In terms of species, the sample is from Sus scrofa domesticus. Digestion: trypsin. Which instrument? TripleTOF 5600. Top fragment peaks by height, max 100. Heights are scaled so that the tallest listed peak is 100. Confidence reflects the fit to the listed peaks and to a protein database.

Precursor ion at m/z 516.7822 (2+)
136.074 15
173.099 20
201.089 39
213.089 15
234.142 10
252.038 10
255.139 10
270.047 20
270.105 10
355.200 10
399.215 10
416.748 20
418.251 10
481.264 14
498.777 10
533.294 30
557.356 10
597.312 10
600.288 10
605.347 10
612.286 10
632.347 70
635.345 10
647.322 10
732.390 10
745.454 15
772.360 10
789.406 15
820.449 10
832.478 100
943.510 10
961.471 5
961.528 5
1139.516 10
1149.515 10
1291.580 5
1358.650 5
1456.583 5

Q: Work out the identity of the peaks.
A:
ion	m/z
y_8+	832.48
b_2+	201.09
y_5+	533.29
y_8++	416.75
y_7+	745.45
y_9++	481.26
y_2+	234.14
b_3-H2O+	270.11
y_9-H2O+	943.51
y_9+	961.53

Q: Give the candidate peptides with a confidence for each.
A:
  AESLVDALSK	98%

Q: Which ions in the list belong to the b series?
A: b2.

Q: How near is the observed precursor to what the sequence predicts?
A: Compared with the calculated m/z (516.7822), the error amounts to 0.0 ppm.